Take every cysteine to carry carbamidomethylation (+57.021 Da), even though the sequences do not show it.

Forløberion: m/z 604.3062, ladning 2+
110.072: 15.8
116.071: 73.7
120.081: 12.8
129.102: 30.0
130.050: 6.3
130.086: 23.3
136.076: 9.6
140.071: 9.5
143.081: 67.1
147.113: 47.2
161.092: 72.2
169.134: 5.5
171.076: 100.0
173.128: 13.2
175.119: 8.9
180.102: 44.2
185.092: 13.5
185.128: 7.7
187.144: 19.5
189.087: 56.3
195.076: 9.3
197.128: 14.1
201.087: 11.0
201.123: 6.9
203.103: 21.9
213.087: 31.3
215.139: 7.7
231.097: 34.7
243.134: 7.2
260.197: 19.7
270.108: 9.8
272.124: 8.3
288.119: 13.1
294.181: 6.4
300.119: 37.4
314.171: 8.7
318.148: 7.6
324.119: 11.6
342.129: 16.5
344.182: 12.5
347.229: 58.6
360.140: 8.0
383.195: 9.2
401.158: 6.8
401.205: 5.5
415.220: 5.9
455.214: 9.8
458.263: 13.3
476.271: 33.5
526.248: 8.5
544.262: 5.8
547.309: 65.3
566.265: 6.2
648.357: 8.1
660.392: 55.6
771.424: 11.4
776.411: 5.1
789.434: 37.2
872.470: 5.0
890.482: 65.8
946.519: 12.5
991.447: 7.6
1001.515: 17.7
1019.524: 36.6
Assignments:
147.113: y1+
260.197: y2+
347.229: y3+
476.271: y4+
547.309: y5+
660.392: y6+
789.434: y7+
890.482: y8+
1019.524: y9+
189.087: b2+
129.102: y1-H2O+
130.086: y1-NH3+
458.263: y4-H2O+
771.424: y7-H2O+
872.470: y8-H2O+
1001.515: y9-H2O+
171.076: b2-H2O+
300.119: b3-H2O+
161.092: a2+
173.128: int SL-CO
185.128: int LA
201.087: int AE
201.123: int SL
203.103: int TE-CO
213.087: int TE-H2O
215.139: int EL-CO
231.097: int TE
243.134: int EL
270.108: int AES-H2O
288.119: int AES
314.171: int ELA
342.129: int ETE-H2O
344.182: int TEL
360.140: int ETE
401.205: int LAES
415.220: int TELA
Ranked matches:
- STETELAESLK, probability 0.99
Molecular formula: C50H86N12O22; Calculated monoisotopic mass: 1206.5980 Da; Mass error: -0.1 ppm; Precursor neutral mass: 1206.598 Da; Order not fixed by the main ion series: S1-T2

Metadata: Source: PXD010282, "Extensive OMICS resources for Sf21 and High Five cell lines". The study covers Spodoptera frugiperda and Trichoplusia ni. Experimental condition: strain: Sf21; material: cells; extract: tryptic peptides, high pH reversed-phase prefractionated; method: MaxQuant Andromeda peak list, HCD FTMS. The peptides come from proteins digested with trypsin. These are deconvoluted peaks, so an ion of higher charge, the precursor included, can appear at its 1+ m/z.